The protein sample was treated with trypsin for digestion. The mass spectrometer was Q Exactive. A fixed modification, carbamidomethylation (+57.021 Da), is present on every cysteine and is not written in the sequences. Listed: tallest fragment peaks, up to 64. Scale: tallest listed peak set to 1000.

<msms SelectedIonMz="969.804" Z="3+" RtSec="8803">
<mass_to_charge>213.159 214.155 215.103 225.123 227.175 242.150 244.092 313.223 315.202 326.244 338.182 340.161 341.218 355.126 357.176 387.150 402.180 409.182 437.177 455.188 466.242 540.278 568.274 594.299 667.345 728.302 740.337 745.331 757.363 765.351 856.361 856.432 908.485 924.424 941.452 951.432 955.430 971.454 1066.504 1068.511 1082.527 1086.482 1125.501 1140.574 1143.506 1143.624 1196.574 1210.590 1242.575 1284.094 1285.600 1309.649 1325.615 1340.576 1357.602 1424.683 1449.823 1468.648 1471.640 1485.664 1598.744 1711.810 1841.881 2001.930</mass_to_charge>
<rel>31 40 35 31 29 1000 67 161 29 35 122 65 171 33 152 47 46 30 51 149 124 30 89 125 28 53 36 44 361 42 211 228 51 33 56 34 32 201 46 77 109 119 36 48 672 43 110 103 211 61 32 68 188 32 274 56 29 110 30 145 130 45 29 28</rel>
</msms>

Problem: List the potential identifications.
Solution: AAVVPGGQDLCQILQDVGDDVYQQYR [confident]

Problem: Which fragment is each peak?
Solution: 338.18 (y2), 466.24 (y3), 594.30 (y4), 757.36 (y5), 856.43 (y6), 971.45 (y7), 1086.48 (y8), 1143.51 (y9), 1242.58 (y10), 1357.60 (y11), 1485.66 (y12), 1598.74 (y13), 1284.09 (y22^2), 242.15 (b3), 341.22 (b4), 908.49 (b10), 1068.51 (b11), 1196.57 (b12), 1309.65 (b13), 740.34 (y5-17), 1125.50 (y9-18), 1340.58 (y11-17), 214.16 (a3), 313.22 (a4), 215.10 (int(DV)), 227.18 (int(IL)), 244.09 (int(QD)), 340.16 (int(PGGQ)), 357.18 (int(QDL)), 387.15 (int(DVGD)), 402.18 (int(LCQ)), 455.19 (int(PGGQD)), 568.27 (int(PGGQDL))

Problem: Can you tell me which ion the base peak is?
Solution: The peak at m/z 242.150 is b3: the first 3 residues (AAV), charge 1+.

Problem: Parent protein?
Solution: E3 ubiquitin-protein ligase HUWE1 (huwe1, A0A8C4I1S7), residues 2055 to 2080.